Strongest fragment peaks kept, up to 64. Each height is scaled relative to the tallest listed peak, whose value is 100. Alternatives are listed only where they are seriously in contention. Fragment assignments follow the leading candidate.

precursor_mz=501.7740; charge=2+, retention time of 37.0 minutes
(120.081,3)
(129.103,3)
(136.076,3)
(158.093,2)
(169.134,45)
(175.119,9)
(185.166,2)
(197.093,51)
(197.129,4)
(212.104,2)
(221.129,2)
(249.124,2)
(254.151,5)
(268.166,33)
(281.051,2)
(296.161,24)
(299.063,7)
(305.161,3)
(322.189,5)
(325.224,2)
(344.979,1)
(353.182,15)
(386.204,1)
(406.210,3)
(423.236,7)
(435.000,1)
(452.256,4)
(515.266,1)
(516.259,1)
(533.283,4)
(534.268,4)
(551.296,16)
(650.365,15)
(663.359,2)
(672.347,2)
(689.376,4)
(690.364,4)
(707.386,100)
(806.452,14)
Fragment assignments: 120.081 (immonium F) | 158.093 (y1-NH3) | 169.134 (int PV-CO) | 175.119 (y1) | 197.093 (b2) | 197.129 (int PV) | 221.129 (int TF-CO) | 249.124 (int TF) | 254.151 (int PVG) | 268.166 (a3) | 296.161 (b3) | 305.161 (y2-NH3) | 322.189 (y2) | 353.182 (b4) | 386.204 (int GVQT) | 406.210 (y3-NH3) | 423.236 (y3) | 452.256 (b5) | 533.283 (y4-H2O) | 534.268 (y4-NH3) | 551.296 (y4) | 650.365 (y5) | 689.376 (y6-H2O) | 690.364 (y6-NH3) | 707.386 (y6) | 806.452 (y7)
What it could be:
#1 [Acetyl]-GPVGVQTFR: 99%
Modifications: acetylation on the N-terminus; Molecular formula: C45H71N13O13; Precursor neutral mass: 1001.533 Da

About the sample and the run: Sample origin: Homo sapiens. The proteins underwent trypsin digestion. Frag. method: HCD.